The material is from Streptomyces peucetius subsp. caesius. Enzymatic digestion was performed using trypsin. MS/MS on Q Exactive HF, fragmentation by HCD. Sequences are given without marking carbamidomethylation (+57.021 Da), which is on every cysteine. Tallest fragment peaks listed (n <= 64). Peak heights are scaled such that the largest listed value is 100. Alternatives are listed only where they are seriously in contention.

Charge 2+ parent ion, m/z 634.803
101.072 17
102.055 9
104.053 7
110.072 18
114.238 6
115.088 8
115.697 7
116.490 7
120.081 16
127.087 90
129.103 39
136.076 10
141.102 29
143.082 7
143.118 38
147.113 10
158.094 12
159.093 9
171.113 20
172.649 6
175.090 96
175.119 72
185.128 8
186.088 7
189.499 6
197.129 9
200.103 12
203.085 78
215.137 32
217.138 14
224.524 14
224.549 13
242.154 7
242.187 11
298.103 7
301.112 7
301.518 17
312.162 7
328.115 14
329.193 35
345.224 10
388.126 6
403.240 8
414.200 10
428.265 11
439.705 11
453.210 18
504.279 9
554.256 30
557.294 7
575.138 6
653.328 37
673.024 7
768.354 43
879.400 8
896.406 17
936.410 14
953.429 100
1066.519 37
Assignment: AMLGQDVTYDR [very strong]
Modifications: none
Calculated monoisotopic mass: 1267.5867 Da
Intensity explained: 56%
Bonds covered: 8 of 10
Protein match: FAD-dependent oxidoreductase (OGH68_11210, A0ABY6I7N7)
Location: 320-330
Taxon: Streptomyces peucetius
Precursor neutral mass: 1267.591 Da
Order not shown by the fragments: A1-M2, Y9-D10
Annotation: 101.072 is imm Q, 104.053 is imm M, 136.076 is imm Y, 143.118 is LG-CO internal, 158.094 is y1-NH3, 171.113 is LG internal, 175.090 is a2, 175.119 is y1, 186.088 is GQ internal, 203.085 is b2, 301.112 is GQD internal, 414.200 is LGQD internal, 439.705 is y7-H2O^2, 453.210 is y3, 554.256 is y4, 653.328 is y5, 768.354 is y6, 896.406 is y7, 936.410 is y8-NH3, 953.429 is y8, 1066.519 is y9